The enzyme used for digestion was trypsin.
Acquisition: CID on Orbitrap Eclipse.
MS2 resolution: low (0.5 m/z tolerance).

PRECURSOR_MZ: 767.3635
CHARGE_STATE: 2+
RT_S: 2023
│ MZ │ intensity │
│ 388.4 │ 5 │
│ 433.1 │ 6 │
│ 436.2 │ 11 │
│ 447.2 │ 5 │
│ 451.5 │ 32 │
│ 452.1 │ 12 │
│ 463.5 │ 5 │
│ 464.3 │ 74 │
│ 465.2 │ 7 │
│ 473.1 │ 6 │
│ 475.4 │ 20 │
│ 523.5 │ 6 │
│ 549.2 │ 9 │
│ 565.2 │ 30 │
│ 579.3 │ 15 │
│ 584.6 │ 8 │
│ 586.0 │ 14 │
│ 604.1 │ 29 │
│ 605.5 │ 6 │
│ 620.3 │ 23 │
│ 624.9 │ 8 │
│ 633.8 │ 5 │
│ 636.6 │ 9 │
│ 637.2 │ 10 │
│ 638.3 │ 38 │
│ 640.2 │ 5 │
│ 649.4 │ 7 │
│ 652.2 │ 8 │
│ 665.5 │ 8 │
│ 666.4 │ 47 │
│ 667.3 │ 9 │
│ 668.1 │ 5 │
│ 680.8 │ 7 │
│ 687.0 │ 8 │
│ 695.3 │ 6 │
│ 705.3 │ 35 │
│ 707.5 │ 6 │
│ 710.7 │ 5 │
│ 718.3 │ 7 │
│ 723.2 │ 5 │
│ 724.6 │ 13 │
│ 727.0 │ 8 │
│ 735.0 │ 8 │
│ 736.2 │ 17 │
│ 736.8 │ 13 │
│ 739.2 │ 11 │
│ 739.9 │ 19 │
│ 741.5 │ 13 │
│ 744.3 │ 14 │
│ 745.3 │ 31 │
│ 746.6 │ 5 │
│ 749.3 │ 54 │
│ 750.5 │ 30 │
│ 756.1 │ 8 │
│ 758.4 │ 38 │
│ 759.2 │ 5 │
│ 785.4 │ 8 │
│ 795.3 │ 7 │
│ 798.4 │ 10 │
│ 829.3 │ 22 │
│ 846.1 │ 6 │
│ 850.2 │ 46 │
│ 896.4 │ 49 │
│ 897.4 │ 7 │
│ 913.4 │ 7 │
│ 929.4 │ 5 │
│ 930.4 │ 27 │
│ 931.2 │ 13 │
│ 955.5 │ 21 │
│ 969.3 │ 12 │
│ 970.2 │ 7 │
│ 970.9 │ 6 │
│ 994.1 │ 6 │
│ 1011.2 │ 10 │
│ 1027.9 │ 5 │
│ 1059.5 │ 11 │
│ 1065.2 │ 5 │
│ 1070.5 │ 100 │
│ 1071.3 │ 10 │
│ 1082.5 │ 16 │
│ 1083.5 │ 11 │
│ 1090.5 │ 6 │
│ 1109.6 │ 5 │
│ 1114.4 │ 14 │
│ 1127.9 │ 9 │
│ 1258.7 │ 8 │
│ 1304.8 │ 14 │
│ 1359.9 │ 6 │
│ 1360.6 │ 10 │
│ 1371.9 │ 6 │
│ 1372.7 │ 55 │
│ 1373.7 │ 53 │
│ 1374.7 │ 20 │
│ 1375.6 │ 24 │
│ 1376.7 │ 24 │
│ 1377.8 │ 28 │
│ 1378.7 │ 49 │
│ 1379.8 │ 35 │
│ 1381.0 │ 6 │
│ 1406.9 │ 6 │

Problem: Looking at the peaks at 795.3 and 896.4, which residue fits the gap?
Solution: With a residue mass of 101.0, threonine (T) matches the gap of 101.1.

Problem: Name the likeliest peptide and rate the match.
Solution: [TMTpro]-FADTSEDGMTR
Match confidence: firm, 99%

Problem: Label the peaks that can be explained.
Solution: 464.3 y4 | 579.3 y5 | 795.3 y7 | 896.4 y8 | 1082.5 y10 | 452.1 b1 | 523.5 b2 | 638.3 b3 | 739.2 b4 | 955.5 b6 | 1070.5 b7 | 1258.7 b9 | 447.2 y4-NH3 | 620.3 b3-H2O | 1109.6 b8-H2O | 798.4 a5 | 758.4 precursor-H2O 2+ | 465.2 y4 M+1 | 897.4 y8 M+1 | 1083.5 y10 M+1